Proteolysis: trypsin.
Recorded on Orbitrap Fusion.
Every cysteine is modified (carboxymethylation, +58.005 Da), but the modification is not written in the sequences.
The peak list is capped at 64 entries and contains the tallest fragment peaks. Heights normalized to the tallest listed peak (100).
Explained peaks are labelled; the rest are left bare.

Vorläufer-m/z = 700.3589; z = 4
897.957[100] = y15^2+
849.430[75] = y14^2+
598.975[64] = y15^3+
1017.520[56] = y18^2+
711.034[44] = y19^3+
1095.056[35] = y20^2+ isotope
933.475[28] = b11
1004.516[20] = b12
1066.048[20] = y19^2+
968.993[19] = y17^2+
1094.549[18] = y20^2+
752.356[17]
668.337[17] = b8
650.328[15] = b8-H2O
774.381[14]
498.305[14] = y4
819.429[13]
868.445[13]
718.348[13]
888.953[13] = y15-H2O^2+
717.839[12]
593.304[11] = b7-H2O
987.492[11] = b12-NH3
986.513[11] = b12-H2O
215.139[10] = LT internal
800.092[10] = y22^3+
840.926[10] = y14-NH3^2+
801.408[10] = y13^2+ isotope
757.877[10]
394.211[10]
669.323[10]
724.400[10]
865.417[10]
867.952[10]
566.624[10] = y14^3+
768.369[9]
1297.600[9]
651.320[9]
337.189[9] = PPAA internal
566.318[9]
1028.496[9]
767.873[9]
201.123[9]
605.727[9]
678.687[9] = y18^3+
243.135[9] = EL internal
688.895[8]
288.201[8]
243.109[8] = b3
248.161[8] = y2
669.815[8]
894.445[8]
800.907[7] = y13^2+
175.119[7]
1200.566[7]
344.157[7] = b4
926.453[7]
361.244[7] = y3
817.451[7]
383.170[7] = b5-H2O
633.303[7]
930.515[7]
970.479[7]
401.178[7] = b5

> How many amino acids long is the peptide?
Residues: 27.

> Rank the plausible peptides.
GGQTGPLGPPAAPPSFRPEDELEHLTK - high, 99%

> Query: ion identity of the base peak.
You are looking at y15^2+ at m/z 897.957, which corresponds to the last 15 residues (PPSFRPEDELEHLTK), charge 2+.